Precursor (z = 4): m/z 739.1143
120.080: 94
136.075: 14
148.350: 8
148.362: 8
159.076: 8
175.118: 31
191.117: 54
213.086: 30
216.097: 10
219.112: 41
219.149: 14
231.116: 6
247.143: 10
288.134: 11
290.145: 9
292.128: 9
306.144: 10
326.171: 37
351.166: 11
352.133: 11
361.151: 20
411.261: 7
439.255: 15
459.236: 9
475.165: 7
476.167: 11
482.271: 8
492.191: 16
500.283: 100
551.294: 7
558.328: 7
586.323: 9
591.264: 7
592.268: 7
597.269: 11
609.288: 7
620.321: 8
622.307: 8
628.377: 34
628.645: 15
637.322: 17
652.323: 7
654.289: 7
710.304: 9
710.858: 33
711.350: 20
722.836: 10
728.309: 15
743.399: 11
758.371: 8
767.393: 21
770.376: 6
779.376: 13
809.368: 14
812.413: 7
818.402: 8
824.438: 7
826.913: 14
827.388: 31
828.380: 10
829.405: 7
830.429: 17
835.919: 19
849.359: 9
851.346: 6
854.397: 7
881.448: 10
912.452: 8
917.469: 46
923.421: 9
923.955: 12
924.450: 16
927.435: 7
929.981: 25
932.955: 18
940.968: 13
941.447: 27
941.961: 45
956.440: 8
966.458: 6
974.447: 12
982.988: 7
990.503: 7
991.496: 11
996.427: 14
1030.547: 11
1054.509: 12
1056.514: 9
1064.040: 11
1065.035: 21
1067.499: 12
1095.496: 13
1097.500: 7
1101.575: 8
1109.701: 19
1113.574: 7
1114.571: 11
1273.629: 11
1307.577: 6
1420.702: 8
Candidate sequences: unidentified

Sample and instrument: Experimental condition: organism: Saccharomyces cerevisiae. For digestion, trypsin was used. Fragmentation technique: HCD.